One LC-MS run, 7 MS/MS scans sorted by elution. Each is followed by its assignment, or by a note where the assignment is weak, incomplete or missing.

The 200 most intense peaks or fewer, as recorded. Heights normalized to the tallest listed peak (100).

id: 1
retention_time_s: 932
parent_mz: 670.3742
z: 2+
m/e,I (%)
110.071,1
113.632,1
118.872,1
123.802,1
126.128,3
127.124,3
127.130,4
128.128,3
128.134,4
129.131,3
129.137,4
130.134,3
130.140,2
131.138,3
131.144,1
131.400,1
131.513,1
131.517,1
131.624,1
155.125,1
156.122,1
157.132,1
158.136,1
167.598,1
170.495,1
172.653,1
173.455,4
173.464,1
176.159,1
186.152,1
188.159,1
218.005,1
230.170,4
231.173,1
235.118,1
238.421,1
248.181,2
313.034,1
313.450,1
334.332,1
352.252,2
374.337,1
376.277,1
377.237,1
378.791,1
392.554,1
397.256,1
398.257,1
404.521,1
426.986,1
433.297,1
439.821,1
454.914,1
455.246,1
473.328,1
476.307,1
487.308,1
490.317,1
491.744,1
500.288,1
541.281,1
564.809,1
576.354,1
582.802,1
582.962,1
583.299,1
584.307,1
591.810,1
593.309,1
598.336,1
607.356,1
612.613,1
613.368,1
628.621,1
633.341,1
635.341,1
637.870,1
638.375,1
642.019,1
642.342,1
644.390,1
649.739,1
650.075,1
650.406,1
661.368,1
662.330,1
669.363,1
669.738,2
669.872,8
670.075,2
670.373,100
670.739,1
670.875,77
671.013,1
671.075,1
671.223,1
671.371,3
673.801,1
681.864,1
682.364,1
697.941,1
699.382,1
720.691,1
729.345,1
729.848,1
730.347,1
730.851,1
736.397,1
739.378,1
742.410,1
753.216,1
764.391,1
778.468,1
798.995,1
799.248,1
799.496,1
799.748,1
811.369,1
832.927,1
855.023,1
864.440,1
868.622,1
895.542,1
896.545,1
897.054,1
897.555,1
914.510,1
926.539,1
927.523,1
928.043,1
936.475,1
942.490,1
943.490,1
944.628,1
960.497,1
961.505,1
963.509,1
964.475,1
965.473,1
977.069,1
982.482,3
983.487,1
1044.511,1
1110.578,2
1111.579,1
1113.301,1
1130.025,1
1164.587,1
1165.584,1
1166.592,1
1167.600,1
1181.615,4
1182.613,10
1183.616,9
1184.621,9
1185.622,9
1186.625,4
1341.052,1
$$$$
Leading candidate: [TMT6plex]-FVHEAEK[TMT6plex] plus a sodium ion in place of a proton (+21.982 Da), site not determined 0.30
What each peak is: y1 376.277, y3 598.336, y5 864.440, y6 963.509, b1 377.237, b2 476.307, b3 613.368, b4 742.410, b6 964.475, a6 936.475, p-H2O++ 661.368, p++ 670.373, immonium H 110.071, whole tag 230.170, reporter ion 126.128, reporter ion 127.124, reporter ion 127.130, reporter ion 128.128, reporter ion 128.134, reporter ion 129.131, reporter ion 129.137, reporter ion 130.134, reporter ion 130.140, reporter ion 131.138, reporter ion 131.144, whole tag isotope 231.173, p++ isotope 670.875, b6 isotope 965.473

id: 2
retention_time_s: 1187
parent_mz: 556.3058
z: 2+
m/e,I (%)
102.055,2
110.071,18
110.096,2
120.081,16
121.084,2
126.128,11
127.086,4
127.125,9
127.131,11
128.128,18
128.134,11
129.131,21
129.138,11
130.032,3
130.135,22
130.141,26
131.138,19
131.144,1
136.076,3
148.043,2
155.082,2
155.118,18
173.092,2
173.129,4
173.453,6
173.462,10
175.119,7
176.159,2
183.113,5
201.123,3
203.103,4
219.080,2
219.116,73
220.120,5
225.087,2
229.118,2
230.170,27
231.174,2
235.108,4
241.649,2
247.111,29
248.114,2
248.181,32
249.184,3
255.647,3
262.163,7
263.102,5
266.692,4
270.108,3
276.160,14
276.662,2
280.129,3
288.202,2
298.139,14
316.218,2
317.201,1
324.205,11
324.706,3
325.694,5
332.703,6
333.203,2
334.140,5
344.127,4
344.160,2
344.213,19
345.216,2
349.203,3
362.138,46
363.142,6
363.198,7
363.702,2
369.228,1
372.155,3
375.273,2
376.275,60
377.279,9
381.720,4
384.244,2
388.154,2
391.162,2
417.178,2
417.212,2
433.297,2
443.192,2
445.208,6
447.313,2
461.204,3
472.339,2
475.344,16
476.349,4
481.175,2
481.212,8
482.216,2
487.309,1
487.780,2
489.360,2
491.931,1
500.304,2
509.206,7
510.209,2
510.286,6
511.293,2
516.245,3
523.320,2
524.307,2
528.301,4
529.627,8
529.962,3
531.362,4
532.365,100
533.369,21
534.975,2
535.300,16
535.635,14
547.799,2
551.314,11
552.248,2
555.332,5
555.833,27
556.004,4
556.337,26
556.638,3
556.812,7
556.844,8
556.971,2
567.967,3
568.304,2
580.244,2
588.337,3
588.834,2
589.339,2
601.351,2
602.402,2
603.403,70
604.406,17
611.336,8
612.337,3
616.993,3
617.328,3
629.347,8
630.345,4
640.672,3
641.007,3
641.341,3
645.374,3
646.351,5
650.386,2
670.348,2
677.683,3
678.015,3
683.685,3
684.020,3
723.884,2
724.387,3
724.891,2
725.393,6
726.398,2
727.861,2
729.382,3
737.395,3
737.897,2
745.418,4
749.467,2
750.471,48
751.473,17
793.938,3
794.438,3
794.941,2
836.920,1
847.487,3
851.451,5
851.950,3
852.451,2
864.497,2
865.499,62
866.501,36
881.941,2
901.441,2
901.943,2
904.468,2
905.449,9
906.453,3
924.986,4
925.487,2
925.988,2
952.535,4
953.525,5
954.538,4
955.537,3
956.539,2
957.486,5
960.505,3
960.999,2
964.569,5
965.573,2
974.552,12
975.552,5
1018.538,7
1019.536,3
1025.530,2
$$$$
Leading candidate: M[Oxidation]VDFAGVK[TMT6plex] 0.99
Elemental formula: C47[13C]4H83N10[15N]O14S; Residues the ladder does not order: none
What each peak is: y1 376.275, y2 475.344, y3 532.365, y4 603.403, y5 750.471, y6 865.499, y7 964.569, b2 247.111, b3 362.138, b4 509.206, b5 580.244, y6-H2O 847.487, b2-CH4SO 183.113, b3-CH4SO 298.139, b3-H2O 344.127, b4-CH4SO 445.208, b5-CH4SO 516.245, a2 219.116, a3 334.140, a4 481.212, a5 552.248, p-CH4SO++ 524.307, internal DF-CO 235.108, internal DF 263.102, internal DFAG 391.162, immonium F 120.081, whole tag 230.170, reporter ion 126.128, reporter ion 127.125, reporter ion 127.131, reporter ion 128.128, reporter ion 128.134, reporter ion 129.131, reporter ion 129.138, reporter ion 130.135, reporter ion 130.141, reporter ion 131.138, reporter ion 131.144, immonium F isotope 121.084, a2 isotope 220.120, whole tag isotope 231.174, b2 isotope 248.114, b3 isotope 363.142, y1 isotope 377.279, y2 isotope 476.349, a4 isotope 482.216, b4 isotope 510.209, y3 isotope 533.369, y4 isotope 604.406, y5 isotope 751.473, y6 isotope 866.501, y7 isotope 965.573

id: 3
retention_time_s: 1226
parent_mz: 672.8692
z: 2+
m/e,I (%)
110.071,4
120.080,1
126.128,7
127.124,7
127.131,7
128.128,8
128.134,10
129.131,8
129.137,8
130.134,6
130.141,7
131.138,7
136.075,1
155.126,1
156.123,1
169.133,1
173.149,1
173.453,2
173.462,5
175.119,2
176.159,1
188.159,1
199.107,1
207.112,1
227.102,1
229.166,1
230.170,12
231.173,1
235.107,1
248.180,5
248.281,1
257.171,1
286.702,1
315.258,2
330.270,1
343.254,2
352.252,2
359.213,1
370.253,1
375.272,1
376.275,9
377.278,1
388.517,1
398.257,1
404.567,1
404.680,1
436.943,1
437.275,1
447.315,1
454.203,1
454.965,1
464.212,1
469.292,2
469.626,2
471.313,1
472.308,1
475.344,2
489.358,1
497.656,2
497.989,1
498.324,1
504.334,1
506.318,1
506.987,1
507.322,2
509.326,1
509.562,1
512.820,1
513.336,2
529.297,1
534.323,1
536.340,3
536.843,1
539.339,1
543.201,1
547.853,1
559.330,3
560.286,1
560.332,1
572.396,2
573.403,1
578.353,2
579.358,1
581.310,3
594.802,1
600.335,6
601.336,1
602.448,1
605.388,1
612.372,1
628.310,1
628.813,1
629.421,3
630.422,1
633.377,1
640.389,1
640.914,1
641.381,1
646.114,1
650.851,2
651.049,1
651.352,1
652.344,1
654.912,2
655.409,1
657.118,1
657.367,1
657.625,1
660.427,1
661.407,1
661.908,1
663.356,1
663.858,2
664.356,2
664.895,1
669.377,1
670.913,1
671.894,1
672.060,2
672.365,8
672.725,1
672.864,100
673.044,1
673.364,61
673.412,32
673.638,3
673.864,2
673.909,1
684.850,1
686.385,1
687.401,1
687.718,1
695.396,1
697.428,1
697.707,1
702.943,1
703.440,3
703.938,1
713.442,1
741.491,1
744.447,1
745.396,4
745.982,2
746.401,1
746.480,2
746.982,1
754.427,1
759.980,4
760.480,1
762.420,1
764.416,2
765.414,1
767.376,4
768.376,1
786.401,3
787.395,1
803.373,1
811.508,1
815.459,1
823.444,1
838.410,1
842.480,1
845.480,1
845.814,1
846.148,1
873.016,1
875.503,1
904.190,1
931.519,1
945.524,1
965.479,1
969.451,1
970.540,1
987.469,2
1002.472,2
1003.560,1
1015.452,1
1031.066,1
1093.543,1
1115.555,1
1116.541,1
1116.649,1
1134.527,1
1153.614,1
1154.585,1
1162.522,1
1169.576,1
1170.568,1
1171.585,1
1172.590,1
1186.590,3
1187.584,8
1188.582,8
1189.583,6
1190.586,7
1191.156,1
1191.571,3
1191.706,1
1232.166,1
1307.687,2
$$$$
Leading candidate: [TMT6plex]-LTDADAMK[TMT6plex] with a sodium ion in place of a proton (+21.982 Da) (unlocalised) 0.90
What each peak is: y1 376.275, y3 578.353, y5 764.416, y7 1002.472, b1 343.254, b3 581.310, b4 652.344, b5 767.376, b6 838.410, b7 969.451, a1 315.258, p-H2O++ 663.858, p++ 672.864, whole tag 230.170, reporter ion 126.128, reporter ion 127.124, reporter ion 127.131, reporter ion 128.128, reporter ion 128.134, reporter ion 129.131, reporter ion 129.137, reporter ion 130.134, reporter ion 130.141, reporter ion 131.138, whole tag isotope 231.173, y1 isotope 377.278, y3 isotope 579.358, p-H2O++ isotope 664.356, p++ isotope 673.364, p++ 2nd isotope 673.864, y5 isotope 765.414, b5 isotope 768.376

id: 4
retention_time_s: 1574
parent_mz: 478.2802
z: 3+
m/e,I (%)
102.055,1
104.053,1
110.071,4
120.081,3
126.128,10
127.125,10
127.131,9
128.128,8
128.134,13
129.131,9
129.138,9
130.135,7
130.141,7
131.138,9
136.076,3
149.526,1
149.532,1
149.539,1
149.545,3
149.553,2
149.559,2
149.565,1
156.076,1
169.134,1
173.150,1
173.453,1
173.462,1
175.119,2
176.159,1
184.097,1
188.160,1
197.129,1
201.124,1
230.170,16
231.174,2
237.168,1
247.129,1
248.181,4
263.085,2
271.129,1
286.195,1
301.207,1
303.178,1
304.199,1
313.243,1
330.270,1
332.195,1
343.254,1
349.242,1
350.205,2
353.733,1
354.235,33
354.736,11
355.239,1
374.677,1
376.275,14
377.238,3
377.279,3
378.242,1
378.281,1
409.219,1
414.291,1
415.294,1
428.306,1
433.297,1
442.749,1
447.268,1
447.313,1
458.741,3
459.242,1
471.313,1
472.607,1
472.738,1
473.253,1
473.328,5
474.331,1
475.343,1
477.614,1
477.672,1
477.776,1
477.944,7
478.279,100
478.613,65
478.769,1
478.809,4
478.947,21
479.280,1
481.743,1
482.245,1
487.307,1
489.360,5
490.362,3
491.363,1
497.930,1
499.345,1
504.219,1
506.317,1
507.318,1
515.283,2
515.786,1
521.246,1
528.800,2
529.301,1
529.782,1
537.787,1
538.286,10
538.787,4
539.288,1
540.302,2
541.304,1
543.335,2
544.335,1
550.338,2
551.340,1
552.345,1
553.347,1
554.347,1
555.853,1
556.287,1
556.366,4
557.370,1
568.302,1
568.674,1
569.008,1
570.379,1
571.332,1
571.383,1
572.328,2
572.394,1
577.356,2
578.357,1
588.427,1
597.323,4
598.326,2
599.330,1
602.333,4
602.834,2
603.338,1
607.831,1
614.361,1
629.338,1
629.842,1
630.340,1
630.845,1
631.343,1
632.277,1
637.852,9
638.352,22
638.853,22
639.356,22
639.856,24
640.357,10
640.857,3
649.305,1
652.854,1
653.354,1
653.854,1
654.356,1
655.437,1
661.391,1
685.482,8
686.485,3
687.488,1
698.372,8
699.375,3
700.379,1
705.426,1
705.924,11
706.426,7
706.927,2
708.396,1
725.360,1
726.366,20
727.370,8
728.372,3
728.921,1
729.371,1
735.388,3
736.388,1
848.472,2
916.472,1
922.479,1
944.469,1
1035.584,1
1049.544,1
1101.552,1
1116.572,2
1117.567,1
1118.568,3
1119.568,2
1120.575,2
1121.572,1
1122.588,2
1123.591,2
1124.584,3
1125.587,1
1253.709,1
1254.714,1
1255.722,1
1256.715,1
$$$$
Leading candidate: [TMT6plex]-FYGEPVIK[TMT6plex] with a sodium ion in place of a proton (+21.982 Da); the site is not settled 0.40
What each peak is: y1 376.275, y2 489.360, y3 588.427, y4 685.482, y6++ 447.268, y7++ 528.800, b1 377.238, b2 540.302, b3 597.323, b6 944.469, a1 349.242, a6 916.472, p-NH3+++ 472.607, p+++ 478.279, immonium F 120.081, immonium Y 136.076, whole tag 230.170, reporter ion 126.128, reporter ion 127.125, reporter ion 127.131, reporter ion 128.128, reporter ion 128.134, reporter ion 129.131, reporter ion 129.138, reporter ion 130.135, reporter ion 130.141, reporter ion 131.138, whole tag isotope 231.174, y1 isotope 377.279, b1 isotope 378.242, y1 2nd isotope 378.281, p+++ isotope 478.613, p+++ 2nd isotope 478.947, p+++ 3rd isotope 479.280, y2 isotope 490.362, y2 2nd isotope 491.363, y7++ isotope 529.301, b2 isotope 541.304, b3 isotope 598.326, b3 2nd isotope 599.330, y4 isotope 686.485, y4 2nd isotope 687.488

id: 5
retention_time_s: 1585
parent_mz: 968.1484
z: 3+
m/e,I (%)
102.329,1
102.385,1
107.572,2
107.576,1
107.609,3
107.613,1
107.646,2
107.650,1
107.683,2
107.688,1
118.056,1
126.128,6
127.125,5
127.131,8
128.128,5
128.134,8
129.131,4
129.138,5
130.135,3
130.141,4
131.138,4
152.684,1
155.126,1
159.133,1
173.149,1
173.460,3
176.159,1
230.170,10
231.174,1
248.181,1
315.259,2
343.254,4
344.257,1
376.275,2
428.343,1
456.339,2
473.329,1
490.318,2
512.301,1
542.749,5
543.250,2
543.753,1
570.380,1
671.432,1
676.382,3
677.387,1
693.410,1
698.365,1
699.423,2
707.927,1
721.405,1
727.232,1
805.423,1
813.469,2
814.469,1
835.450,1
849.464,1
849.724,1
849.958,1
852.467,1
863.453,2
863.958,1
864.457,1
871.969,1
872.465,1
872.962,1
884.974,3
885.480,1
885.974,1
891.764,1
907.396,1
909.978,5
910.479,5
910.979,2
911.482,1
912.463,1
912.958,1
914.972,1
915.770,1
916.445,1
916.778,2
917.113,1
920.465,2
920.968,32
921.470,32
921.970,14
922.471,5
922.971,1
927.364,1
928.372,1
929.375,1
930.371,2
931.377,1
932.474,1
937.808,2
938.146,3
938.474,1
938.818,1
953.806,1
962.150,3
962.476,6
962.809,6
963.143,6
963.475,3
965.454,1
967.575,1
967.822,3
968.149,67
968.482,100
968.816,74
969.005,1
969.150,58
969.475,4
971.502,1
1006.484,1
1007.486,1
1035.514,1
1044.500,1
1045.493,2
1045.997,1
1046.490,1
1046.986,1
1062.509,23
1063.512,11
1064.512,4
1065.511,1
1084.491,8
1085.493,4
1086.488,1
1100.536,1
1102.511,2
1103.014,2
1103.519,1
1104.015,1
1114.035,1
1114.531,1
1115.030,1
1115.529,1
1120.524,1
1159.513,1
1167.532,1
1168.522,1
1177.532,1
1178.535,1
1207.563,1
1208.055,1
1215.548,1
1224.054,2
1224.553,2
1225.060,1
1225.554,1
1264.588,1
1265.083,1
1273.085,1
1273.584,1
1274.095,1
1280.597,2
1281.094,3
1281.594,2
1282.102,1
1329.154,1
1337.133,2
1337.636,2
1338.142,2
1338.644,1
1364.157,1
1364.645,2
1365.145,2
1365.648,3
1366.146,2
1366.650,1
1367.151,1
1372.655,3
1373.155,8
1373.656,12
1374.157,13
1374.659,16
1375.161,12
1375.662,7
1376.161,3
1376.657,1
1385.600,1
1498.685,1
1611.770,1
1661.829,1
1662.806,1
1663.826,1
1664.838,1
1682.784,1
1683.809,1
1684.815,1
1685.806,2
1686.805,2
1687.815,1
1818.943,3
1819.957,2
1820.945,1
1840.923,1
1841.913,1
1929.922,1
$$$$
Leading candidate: [TMT6plex]-LLNENPFK[TMT6plex]C[Carbamidomethyl]EDPC[Carbamidomethyl]EGENK[TMT6plex] with a sodium ion in place of a proton (+21.982 Da); the site is not settled 0.90
What each peak is: y1 376.275, y2 490.318, y4 676.382, y5 805.423, y6 965.454, y7 1062.509, y8 1177.532, y13++ 1045.493, y14++ 1102.511, y16++ 1224.054, y17++ 1280.597, b1 343.254, b2 456.339, b3 570.380, b4 699.423, b5 813.469, b8++ 707.927, b10++ 863.453, b11 1840.923, b11++ 920.968, b14++ 1114.035, y7-H2O 1044.500, y16-NH3++ 1215.548, a1 315.259, a2 428.343, a4 671.432, p-H2O+++ 962.150, p-NH3+++ 962.476, p+++ 968.149, whole tag 230.170, reporter ion 126.128, reporter ion 127.125, reporter ion 127.131, reporter ion 128.128, reporter ion 128.134, reporter ion 129.131, reporter ion 129.138, reporter ion 130.135, reporter ion 130.141, reporter ion 131.138, whole tag isotope 231.174, b1 isotope 344.257, y4 isotope 677.387, b5 isotope 814.469, b10++ isotope 863.958, b10++ 2nd isotope 864.457, b11++ isotope 921.470, b11++ 2nd isotope 921.970, b11++ 3rd isotope 922.471, p-NH3+++ isotope 962.809, p-NH3+++ 2nd isotope 963.143, p-NH3+++ 3rd isotope 963.475, p+++ isotope 968.482, p+++ 2nd isotope 968.816, p+++ 3rd isotope 969.150, y13++ isotope 1045.997, y13++ 2nd isotope 1046.490, y13++ 3rd isotope 1046.986, y7 isotope 1063.512, y7 2nd isotope 1064.512, y7 3rd isotope 1065.511, y14++ isotope 1103.014, y14++ 2nd isotope 1103.519, y14++ 3rd isotope 1104.015, b14++ isotope 1114.531, b14++ 2nd isotope 1115.030, b14++ 3rd isotope 1115.529, y8 isotope 1178.535, y16++ isotope 1224.553, y16++ 2nd isotope 1225.060, y16++ 3rd isotope 1225.554, y17++ isotope 1281.094, y17++ 2nd isotope 1281.594, y17++ 3rd isotope 1282.102, b11 isotope 1841.913

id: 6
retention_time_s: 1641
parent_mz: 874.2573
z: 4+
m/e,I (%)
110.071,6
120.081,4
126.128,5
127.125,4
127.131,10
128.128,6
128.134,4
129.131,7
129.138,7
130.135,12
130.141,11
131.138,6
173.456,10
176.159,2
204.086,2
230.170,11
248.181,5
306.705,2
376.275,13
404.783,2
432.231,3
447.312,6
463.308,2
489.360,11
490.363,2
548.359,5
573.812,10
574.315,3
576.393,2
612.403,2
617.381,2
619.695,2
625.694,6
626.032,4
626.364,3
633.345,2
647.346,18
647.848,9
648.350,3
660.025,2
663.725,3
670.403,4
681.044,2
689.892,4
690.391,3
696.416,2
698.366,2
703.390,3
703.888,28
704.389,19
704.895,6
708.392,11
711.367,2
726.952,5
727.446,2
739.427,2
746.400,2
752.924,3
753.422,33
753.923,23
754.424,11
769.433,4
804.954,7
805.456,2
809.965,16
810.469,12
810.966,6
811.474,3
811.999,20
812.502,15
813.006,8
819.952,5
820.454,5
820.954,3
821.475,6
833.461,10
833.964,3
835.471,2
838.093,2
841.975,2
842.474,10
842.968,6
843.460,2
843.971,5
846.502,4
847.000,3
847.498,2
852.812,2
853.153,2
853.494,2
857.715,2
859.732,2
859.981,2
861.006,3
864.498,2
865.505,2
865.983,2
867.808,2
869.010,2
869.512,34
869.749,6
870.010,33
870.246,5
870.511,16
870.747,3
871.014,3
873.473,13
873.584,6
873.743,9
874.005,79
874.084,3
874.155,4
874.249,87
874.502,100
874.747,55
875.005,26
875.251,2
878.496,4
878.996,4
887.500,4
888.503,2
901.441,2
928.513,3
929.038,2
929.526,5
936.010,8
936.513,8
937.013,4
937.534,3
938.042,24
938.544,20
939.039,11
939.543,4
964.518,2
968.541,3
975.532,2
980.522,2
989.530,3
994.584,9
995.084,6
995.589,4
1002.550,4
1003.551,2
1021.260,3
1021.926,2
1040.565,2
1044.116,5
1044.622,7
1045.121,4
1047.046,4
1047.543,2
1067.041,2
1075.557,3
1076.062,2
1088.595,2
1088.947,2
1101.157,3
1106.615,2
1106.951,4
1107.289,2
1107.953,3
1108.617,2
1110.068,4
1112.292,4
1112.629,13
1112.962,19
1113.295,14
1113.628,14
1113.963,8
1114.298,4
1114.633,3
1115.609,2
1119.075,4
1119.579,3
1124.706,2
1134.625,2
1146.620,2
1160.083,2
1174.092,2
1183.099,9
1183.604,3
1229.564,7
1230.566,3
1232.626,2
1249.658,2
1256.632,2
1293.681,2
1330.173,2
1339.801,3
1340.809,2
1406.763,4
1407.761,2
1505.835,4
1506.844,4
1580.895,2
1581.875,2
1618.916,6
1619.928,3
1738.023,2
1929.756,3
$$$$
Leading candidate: [TMT6plex]-SDK[TMT6plex]NNEFIVIHN[Deamidated]GIITNYK[TMT6plex]DLK[TMT6plex] as its M+1 isotope 0.90
Elemental formula: C147[13C]16H262N34[15N]4O45; Residues the ladder does not order: S1-D2, K3-E6, T16-N17, Y18-D20
What each peak is: y1 376.275, y2 489.360, y5 1124.706, y7 1339.801, y7++ 670.403, y8++ 726.952, y10++ 811.999, y11 1738.023, y11++ 869.512, y12++ 938.042, y12+++ 625.694, y13++ 994.584, y14++ 1044.116, y14+++ 696.416, y20+++ 1021.260, b2 432.231, b6 1146.620, b6++ 573.812, b7 1293.681, b7++ 647.346, b8 1406.763, b8++ 703.888, b9 1505.835, b9++ 753.422, b10 1618.916, b10++ 809.965, b11++ 878.496, b12++ 936.010, b13++ 964.518, b14+++ 681.044, y11-NH3++ 861.006, y12-H2O++ 929.038, y12-NH3++ 929.526, p-NH3++++ 869.749, p++++ 874.005, immonium H 110.071, immonium F 120.081, whole tag 230.170, reporter ion 126.128, reporter ion 127.125, reporter ion 127.131, reporter ion 128.128, reporter ion 128.134, reporter ion 129.131, reporter ion 129.138, reporter ion 130.135, reporter ion 130.141, reporter ion 131.138, y2 isotope 490.363, b6++ isotope 574.315, y12+++ isotope 626.032, y12+++ 2nd isotope 626.364, b7++ isotope 647.848, b7++ 2nd isotope 648.350, b8++ isotope 704.389, b8++ 2nd isotope 704.895, b9++ isotope 753.923, b9++ 2nd isotope 754.424, b10++ isotope 810.469, b10++ 2nd isotope 810.966, b10++ 3rd isotope 811.474, y10++ isotope 812.502, y10++ 2nd isotope 813.006, y11++ isotope 870.010, y11++ 2nd isotope 870.511, y11++ 3rd isotope 871.014, p++++ isotope 874.249, p++++ 2nd isotope 874.502, p++++ 3rd isotope 874.747, b11++ isotope 878.996, b12++ isotope 936.513, b12++ 2nd isotope 937.013, y12++ isotope 938.544, y12++ 2nd isotope 939.039, y12++ 3rd isotope 939.543, y13++ isotope 995.084, y13++ 2nd isotope 995.589, y14++ isotope 1044.622, y14++ 2nd isotope 1045.121, y7 isotope 1340.809, b8 isotope 1407.761, b9 isotope 1506.844, b10 isotope 1619.928

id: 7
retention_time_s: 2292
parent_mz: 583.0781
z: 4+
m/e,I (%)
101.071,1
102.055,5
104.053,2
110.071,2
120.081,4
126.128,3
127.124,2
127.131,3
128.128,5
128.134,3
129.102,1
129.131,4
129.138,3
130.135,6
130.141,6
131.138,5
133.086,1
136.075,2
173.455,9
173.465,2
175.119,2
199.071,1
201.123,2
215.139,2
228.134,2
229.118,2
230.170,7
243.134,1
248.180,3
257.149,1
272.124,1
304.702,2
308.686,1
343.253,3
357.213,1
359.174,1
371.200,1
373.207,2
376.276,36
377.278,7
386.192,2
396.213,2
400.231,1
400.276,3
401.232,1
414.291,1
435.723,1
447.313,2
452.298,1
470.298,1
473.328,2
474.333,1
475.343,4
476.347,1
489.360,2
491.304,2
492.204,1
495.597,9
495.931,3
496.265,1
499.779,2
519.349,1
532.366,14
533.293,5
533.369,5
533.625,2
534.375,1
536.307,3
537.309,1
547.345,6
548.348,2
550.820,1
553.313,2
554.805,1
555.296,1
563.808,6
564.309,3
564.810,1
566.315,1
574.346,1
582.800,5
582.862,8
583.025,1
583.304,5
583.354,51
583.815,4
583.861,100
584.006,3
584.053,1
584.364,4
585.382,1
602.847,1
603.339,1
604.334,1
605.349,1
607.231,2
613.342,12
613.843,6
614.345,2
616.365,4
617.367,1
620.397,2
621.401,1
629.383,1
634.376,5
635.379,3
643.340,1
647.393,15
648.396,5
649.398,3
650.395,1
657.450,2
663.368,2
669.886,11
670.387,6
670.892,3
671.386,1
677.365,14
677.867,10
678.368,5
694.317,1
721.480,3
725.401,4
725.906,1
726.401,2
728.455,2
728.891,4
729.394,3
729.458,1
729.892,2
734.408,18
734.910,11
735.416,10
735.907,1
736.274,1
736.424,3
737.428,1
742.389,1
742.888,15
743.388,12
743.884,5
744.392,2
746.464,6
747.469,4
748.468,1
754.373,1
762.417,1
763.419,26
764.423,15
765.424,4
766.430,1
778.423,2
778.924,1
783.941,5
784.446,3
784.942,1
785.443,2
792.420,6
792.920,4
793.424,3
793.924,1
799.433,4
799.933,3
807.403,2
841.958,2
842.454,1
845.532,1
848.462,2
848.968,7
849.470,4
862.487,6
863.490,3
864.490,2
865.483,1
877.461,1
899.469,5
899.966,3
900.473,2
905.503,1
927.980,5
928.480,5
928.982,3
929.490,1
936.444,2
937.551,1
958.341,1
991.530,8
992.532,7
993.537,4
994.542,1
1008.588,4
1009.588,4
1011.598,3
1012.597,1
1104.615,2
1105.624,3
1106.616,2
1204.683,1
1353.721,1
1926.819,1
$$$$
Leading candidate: no reliable match

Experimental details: The sample material stems from Homo sapiens. Conditions of this sample: material: sperm from semen; clinical group: normal. Enzyme: trypsin. Precursors were fragmented using HCD; instrument: Orbitrap Fusion.